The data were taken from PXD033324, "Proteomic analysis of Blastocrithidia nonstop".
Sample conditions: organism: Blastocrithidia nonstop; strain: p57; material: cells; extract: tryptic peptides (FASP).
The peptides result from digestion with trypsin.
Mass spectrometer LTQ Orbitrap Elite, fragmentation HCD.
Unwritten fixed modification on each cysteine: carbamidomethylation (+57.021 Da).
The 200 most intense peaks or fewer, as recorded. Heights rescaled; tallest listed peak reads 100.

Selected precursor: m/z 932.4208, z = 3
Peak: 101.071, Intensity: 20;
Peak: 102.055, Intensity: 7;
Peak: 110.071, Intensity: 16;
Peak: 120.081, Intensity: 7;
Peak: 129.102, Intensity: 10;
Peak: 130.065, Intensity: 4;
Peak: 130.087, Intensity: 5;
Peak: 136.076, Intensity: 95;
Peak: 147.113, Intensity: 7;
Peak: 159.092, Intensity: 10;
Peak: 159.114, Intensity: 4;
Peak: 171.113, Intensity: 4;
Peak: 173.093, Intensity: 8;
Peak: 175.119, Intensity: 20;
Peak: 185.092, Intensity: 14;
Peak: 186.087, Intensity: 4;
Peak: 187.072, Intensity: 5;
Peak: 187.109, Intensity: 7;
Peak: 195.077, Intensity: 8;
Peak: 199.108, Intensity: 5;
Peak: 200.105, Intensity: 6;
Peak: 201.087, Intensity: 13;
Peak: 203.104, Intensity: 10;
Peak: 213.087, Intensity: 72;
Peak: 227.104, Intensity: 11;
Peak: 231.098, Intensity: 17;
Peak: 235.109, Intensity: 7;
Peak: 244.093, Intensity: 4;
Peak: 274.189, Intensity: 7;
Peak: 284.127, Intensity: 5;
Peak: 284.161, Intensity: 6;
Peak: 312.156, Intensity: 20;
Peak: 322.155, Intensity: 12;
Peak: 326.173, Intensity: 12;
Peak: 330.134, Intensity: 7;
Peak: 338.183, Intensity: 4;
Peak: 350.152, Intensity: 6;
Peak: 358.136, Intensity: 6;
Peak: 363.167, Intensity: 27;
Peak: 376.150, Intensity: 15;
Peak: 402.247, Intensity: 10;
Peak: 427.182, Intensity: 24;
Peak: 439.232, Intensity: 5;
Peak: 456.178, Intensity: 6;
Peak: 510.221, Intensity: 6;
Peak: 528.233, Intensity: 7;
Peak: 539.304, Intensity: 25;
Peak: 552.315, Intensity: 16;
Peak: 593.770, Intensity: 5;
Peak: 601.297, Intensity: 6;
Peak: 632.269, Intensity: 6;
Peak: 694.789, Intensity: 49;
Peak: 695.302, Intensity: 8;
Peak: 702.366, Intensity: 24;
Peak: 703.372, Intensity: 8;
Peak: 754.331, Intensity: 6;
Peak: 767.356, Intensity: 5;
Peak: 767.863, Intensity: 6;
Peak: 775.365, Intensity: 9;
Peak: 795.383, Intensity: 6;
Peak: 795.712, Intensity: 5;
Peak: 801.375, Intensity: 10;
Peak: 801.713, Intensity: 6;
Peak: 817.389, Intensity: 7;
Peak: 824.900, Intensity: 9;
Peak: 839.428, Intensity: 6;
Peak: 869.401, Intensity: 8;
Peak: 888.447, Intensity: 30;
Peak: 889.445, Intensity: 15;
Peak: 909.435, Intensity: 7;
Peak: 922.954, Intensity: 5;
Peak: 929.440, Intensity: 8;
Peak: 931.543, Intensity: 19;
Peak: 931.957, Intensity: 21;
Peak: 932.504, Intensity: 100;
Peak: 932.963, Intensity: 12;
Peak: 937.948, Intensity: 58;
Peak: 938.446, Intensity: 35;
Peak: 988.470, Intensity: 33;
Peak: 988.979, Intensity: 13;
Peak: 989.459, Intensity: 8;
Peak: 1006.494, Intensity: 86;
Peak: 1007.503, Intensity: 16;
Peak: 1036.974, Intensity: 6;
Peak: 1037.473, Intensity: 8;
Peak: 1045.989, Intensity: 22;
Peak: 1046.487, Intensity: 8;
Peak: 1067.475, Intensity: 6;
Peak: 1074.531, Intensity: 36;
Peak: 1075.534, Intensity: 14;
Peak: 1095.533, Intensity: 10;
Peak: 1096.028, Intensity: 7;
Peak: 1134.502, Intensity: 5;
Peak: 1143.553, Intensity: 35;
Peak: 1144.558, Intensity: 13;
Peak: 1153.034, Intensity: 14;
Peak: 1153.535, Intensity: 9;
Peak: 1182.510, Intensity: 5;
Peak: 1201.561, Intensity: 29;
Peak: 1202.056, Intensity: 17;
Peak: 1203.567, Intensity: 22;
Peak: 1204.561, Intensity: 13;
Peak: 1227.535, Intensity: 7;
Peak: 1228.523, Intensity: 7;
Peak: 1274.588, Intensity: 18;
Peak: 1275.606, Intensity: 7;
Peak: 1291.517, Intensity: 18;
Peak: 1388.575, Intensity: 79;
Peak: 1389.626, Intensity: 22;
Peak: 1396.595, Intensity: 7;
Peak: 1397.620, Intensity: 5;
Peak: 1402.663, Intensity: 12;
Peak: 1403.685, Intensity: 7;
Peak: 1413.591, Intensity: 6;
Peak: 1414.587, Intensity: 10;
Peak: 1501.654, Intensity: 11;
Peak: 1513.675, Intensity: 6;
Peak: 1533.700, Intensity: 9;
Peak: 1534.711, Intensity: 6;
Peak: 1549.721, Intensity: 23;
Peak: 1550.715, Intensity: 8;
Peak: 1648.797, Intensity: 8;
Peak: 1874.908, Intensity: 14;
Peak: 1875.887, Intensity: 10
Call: ETYPDVDTPEVFQMHPNQDITYR
Estimated probability: 0.99
Mods: none; Chemical formula: C123H179N31O42S; Mass error: -5.0 ppm; Intensity explained: 52%; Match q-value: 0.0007; Neutral mass: 2794.241 Da; Order not fixed by the main ion series: E1-T2, P9-E10, N17-D19
Fragment ions: immonium Y 136.076, y8 1006.494, b2-18 213.087, y15^2+ 937.948, y15^2+ iso1 938.446, y9 1143.553, y16^2+ 988.470, y20^2+ 1201.561, int(PDVD) 427.182, y12 1549.721, y17^2+ 1045.989, int(PDV) 312.156, immonium Q 101.071, y1 175.119, y10 1274.588, y20^2+ iso1 1202.056, b2 231.098, immonium H 110.071, y8 iso1 1007.503, y4 552.315, b3-18 376.150, y19^2+ 1153.034, y15 1874.908, y16^2+ iso1 988.979, y9 iso1 1144.558, int(PEV) 326.173, y11 1402.663, int(PE) 227.104, y20^3+ 801.375, y18^2+ 1095.533, a2 203.104, y12^2+ 775.365, y13^2+ 824.900, y19^2+ iso1 1153.535, y13 1648.797, y8-17 989.459, y15-17^2+ 929.440, y17^2+ iso1 1046.487, y17-18^2+ iso1 1037.473, y12 iso1 1550.715, y7 909.435, b11-18 1228.523, immonium F 120.081, int(PDVDT) 528.233, a1 102.055, y18^2+ iso1 1096.028, y20^3+ iso1 801.713, y17-18^2+ 1036.974, int(PEVFQ) 601.297, int(NQD) 358.136, y3 439.232, int(TP) 199.108, int(QD) 244.093, int(TP-28) 171.113, y2 338.183